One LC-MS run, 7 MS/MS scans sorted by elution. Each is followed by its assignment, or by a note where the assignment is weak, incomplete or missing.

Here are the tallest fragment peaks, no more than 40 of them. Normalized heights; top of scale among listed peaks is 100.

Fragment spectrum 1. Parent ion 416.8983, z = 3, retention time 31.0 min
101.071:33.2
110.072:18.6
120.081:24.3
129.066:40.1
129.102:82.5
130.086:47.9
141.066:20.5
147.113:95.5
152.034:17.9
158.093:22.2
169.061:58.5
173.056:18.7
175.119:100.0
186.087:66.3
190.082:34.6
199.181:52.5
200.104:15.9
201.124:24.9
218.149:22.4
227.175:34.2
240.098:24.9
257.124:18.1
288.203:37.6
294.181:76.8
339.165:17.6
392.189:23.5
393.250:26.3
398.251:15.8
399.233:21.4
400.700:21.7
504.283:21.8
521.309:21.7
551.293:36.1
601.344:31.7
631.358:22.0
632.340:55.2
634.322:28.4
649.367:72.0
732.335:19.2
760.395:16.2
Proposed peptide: no reliable match
Neutral mass: 1247.673 Da

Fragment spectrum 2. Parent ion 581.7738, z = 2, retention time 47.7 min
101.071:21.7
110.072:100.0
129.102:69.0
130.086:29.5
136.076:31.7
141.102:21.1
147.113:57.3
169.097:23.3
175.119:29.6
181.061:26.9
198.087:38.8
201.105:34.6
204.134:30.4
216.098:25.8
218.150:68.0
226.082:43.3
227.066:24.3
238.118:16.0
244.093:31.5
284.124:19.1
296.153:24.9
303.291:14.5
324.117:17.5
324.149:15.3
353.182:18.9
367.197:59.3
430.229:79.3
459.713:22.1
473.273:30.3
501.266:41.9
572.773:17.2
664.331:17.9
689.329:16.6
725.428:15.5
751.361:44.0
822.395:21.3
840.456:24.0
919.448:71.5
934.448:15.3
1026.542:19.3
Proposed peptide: QDPASYAPDAK
Probability correct: 99%
Other contenders: none close
Monoisotopic mass: 1161.5302 Da | Neutral mass: 1161.533 Da
Fragment matches:
101.071:21.7 "a1"
110.072:100.0 "?"
129.102:69.0 "y1-H2O"
130.086:29.5 "y1-NH3"
136.076:31.7 "imm(Y)"
141.102:21.1 "internal PA-CO"
147.113:57.3 "y1"
169.097:23.3 "internal PA"
175.119:29.6 "?"
181.061:26.9 "?"
198.087:38.8 "?"
201.105:34.6 "?"
204.134:30.4 "?"
216.098:25.8 "a2"
218.150:68.0 "y2"
226.082:43.3 "b2-H2O"
227.066:24.3 "b2-NH3"
238.118:16.0 "?"
244.093:31.5 "b2"
284.124:19.1 "internal DPA"
296.153:24.9 "?"
303.291:14.5 "?"
324.117:17.5 "b3-NH3"
324.149:15.3 "?"
353.182:18.9 "?"
367.197:59.3 "?"
430.229:79.3 "y4"
459.713:22.1 "?"
473.273:30.3 "?"
501.266:41.9 "y5"
572.773:17.2 "?"
664.331:17.9 "y6"
689.329:16.6 "?"
725.428:15.5 "?"
751.361:44.0 "y7"
822.395:21.3 "y8"
840.456:24.0 "?"
919.448:71.5 "y9"
934.448:15.3 "?"
1026.542:19.3 "?"

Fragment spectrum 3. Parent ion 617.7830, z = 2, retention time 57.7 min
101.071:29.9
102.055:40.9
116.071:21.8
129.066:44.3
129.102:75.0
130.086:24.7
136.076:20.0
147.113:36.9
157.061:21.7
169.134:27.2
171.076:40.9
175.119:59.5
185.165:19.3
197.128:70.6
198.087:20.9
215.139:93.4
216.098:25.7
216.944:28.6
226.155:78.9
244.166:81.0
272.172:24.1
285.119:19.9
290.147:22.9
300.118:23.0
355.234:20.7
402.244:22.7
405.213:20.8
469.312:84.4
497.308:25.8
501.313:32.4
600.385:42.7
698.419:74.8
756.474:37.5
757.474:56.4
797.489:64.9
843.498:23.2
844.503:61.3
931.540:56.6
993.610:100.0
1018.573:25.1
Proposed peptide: STEFN[Deamidated]EHELK
Probability correct: 50%
Other contenders: another sequence or form - 50%
Neutral mass: 1233.551 Da
Fragment matches:
101.071:29.9 "?"
102.055:40.9 "imm(E)"
116.071:21.8 "?"
129.066:44.3 "?"
129.102:75.0 "y1-H2O"
130.086:24.7 "y1-NH3"
136.076:20.0 "?"
147.113:36.9 "y1"
157.061:21.7 "?"
169.134:27.2 "?"
171.076:40.9 "b2-H2O"
175.119:59.5 "?"
185.165:19.3 "?"
197.128:70.6 "?"
198.087:20.9 "?"
215.139:93.4 "?"
216.098:25.7 "?"
216.944:28.6 "?"
226.155:78.9 "?"
244.166:81.0 "?"
272.172:24.1 "?"
285.119:19.9 "?"
290.147:22.9 "?"
300.118:23.0 "b3-H2O"
355.234:20.7 "?"
402.244:22.7 "?"
405.213:20.8 "?"
469.312:84.4 "?"
497.308:25.8 "?"
501.313:32.4 "?"
600.385:42.7 "?"
698.419:74.8 "?"
756.474:37.5 "?"
757.474:56.4 "?"
797.489:64.9 "?"
843.498:23.2 "?"
844.503:61.3 "?"
931.540:56.6 "?"
993.610:100.0 "?"
1018.573:25.1 "?"

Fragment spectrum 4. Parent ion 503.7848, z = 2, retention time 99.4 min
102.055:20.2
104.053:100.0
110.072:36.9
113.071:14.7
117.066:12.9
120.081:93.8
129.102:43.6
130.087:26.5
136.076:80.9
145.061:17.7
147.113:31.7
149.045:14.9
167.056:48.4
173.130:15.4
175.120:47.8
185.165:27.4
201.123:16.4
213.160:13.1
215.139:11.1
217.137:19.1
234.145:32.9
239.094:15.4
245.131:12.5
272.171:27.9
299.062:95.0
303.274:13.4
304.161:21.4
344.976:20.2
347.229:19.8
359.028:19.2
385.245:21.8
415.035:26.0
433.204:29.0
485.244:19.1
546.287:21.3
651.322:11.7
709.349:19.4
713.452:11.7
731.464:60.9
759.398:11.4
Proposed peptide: SGMGTLLISK
Probability correct: 50%
Other contenders: SGMGTLLLSK - 50%
Neutral mass: 1005.555 Da
Fragment matches, taking the likeliest candidate:
102.055:20.2 "?"
104.053:100.0 "imm(M)"
110.072:36.9 "?"
113.071:14.7 "?"
117.066:12.9 "a2"
120.081:93.8 "?"
129.102:43.6 "y1-H2O"
130.087:26.5 "y1-NH3"
136.076:80.9 "?"
145.061:17.7 "b2"
147.113:31.7 "y1"
149.045:14.9 "?"
167.056:48.4 "?"
173.130:15.4 "?"
175.120:47.8 "?"
185.165:27.4 "?"
201.123:16.4 "?"
213.160:13.1 "?"
215.139:11.1 "?"
217.137:19.1 "?"
234.145:32.9 "y2"
239.094:15.4 "?"
245.131:12.5 "?"
272.171:27.9 "?"
299.062:95.0 "?"
303.274:13.4 "?"
304.161:21.4 "?"
344.976:20.2 "?"
347.229:19.8 "y3"
359.028:19.2 "?"
385.245:21.8 "internal GTLL"
415.035:26.0 "?"
433.204:29.0 "?"
485.244:19.1 "?"
546.287:21.3 "?"
651.322:11.7 "?"
709.349:19.4 "?"
713.452:11.7 "y7-H2O"
731.464:60.9 "y7"
759.398:11.4 "?"

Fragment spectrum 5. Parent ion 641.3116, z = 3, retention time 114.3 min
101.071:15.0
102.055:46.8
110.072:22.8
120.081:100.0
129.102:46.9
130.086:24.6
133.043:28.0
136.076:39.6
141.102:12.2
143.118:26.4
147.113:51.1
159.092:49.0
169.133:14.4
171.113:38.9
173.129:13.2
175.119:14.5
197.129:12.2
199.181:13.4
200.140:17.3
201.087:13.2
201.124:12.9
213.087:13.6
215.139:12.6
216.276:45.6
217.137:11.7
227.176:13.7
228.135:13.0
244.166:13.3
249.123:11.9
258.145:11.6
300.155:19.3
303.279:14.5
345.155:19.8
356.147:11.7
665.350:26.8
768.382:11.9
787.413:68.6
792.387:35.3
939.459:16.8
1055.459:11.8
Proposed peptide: VAEITNAC[Carbamidomethyl]FEPANQMVK
Probability correct: 80%
Other contenders: another sequence or form - 20%
Neutral mass: 1920.913 Da
Fragment matches:
101.071:15.0 "imm(Q)"
102.055:46.8 "imm(E)"
110.072:22.8 "?"
120.081:100.0 "imm(F)"
129.102:46.9 "y1-H2O"
130.086:24.6 "y1-NH3"
133.043:28.0 "imm(C(cam))"
136.076:39.6 "?"
141.102:12.2 "?"
143.118:26.4 "a2"
147.113:51.1 "y1"
159.092:49.0 "?"
169.133:14.4 "?"
171.113:38.9 "b2"
173.129:13.2 "?"
175.119:14.5 "?"
197.129:12.2 "?"
199.181:13.4 "?"
200.140:17.3 "?"
201.087:13.2 "?"
201.124:12.9 "?"
213.087:13.6 "?"
215.139:12.6 "?"
216.276:45.6 "?"
217.137:11.7 "?"
227.176:13.7 "?"
228.135:13.0 "?"
244.166:13.3 "?"
249.123:11.9 "?"
258.145:11.6 "?"
300.155:19.3 "b3"
303.279:14.5 "?"
345.155:19.8 "?"
356.147:11.7 "?"
665.350:26.8 "?"
768.382:11.9 "?"
787.413:68.6 "y7"
792.387:35.3 "?"
939.459:16.8 "?"
1055.459:11.8 "?"

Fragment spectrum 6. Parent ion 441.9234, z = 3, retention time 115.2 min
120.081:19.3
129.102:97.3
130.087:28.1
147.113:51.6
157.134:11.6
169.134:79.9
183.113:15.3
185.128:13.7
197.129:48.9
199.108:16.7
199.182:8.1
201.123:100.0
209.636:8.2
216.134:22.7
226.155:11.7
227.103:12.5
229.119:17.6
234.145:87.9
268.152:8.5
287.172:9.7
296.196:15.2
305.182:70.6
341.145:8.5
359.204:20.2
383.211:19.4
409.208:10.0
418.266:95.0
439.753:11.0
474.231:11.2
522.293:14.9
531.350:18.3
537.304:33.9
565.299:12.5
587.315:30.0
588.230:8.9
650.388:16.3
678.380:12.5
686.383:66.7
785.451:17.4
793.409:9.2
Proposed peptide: DLKPEN[Ammonia-loss]LLLASK
Probability correct: 70%
Other contenders: another sequence or form - 30%
Neutral mass: 1322.748 Da
Fragment matches:
120.081:19.3 "?"
129.102:97.3 "y1-H2O"
130.087:28.1 "y1-NH3"
147.113:51.6 "y1"
157.134:11.6 "internal LA-CO"
169.134:79.9 "?"
183.113:15.3 "?"
185.128:13.7 "internal LA"
197.129:48.9 "?"
199.108:16.7 "internal PE-CO"
199.182:8.1 "?"
201.123:100.0 "a2"
209.636:8.2 "y4++"
216.134:22.7 "y2-H2O"
226.155:11.7 "internal KP"
227.103:12.5 "internal PE"
229.119:17.6 "b2"
234.145:87.9 "y2"
268.152:8.5 "?"
287.172:9.7 "y3-H2O"
296.196:15.2 "?"
305.182:70.6 "y3"
341.145:8.5 "?"
359.204:20.2 "?"
383.211:19.4 "?"
409.208:10.0 "?"
418.266:95.0 "y4"
439.753:11.0 "?"
474.231:11.2 "?"
522.293:14.9 "?"
531.350:18.3 "y5"
537.304:33.9 "?"
565.299:12.5 "b5-H2O"
587.315:30.0 "?"
588.230:8.9 "?"
650.388:16.3 "?"
678.380:12.5 "?"
686.383:66.7 "?"
785.451:17.4 "?"
793.409:9.2 "b7"

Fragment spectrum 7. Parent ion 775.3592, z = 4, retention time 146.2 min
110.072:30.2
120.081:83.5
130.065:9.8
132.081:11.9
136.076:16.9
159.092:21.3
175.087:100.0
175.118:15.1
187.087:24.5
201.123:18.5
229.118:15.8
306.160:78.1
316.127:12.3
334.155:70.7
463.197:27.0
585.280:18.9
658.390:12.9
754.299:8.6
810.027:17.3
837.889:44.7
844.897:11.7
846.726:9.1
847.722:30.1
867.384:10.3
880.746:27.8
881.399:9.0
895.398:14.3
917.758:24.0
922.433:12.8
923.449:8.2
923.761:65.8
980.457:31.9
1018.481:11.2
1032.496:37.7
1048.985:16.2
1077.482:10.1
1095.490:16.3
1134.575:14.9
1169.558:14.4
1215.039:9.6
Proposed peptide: FWEVISD[Dehydrated]EHGIDPTGTYHGDSDLQLER
Probability correct: 10%
Other contenders: FWEVISDEHGID[Dehydrated]PTGTYHGDSDLQLER - 10%; FWEVISDE[Dehydrated]HGIDPTGTYHGDSDLQLER - 5%; FWEVIS[Dehydrated]DEHGIDPTGTYHGDSDLQLER - 5%; another sequence or form - 70%
Neutral mass: 3097.408 Da
Fragment matches, taking the likeliest candidate:
110.072:30.2 "imm(H)"
120.081:83.5 "imm(F)"
130.065:9.8 "?"
132.081:11.9 "?"
136.076:16.9 "imm(Y)"
159.092:21.3 "imm(W)"
175.087:100.0 "?"
175.118:15.1 "y1"
187.087:24.5 "?"
201.123:18.5 "internal IS"
229.118:15.8 "internal EV"
306.160:78.1 "a2"
316.127:12.3 "internal WE"
334.155:70.7 "b2"
463.197:27.0 "b3"
585.280:18.9 "y10++"
658.390:12.9 "y5"
754.299:8.6 "?"
810.027:17.3 "?"
837.889:44.7 "?"
844.897:11.7 "y15++"
846.726:9.1 "?"
847.722:30.1 "?"
867.384:10.3 "?"
880.746:27.8 "?"
881.399:9.0 "?"
895.398:14.3 "?"
917.758:24.0 "?"
922.433:12.8 "y25+++"
923.449:8.2 "?"
923.761:65.8 "?"
980.457:31.9 "?"
1018.481:11.2 "?"
1032.496:37.7 "y9"
1048.985:16.2 "?"
1077.482:10.1 "?"
1095.490:16.3 "?"
1134.575:14.9 "?"
1169.558:14.4 "y10"
1215.039:9.6 "?"

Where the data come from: In terms of species, the sample is from Homo sapiens. Experimental condition: material: brain tissue; clinical group: control. Enzyme: trypsin. The instrument was Q Exactive HF, and the fragmentation method was HCD.